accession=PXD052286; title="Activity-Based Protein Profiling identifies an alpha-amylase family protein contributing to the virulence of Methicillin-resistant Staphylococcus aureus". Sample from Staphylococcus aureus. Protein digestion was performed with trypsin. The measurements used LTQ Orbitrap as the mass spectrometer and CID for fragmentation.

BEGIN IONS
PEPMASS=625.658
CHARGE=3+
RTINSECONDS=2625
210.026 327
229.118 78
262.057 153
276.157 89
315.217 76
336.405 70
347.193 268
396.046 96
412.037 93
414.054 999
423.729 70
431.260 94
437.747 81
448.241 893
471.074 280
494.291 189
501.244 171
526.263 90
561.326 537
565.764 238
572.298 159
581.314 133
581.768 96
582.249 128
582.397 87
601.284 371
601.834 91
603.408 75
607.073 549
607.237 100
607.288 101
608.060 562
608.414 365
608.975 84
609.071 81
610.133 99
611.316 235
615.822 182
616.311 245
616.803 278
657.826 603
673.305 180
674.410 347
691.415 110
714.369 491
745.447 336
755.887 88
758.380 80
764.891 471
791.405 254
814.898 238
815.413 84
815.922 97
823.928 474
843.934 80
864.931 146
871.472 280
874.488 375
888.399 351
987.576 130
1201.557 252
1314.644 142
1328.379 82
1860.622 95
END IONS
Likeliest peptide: VEISDESQLEALLTAEK
Match confidence: low
Next best: VEISDESQIEALLTAEK, low
The I/L forms fit the peaks equally well.
Observed mass: 1873.952 Da
Assignments for the first candidate:
448.24 → y4
561.33 → y5
823.93 → y15^2
874.49 → y8
888.40 → b8
674.41 → y6
745.45 → y7
347.19 → y3
1201.56 → b11
494.29 → y9^2
673.31 → b6
1314.64 → b12
987.58 → y9
815.92 → y15-NH3^2 isotope
601.83 → y11^2
276.16 → y2
815.41 → y15-NH3^2
437.75 → y8^2
758.38 → y14-H2O^2
229.12 → b2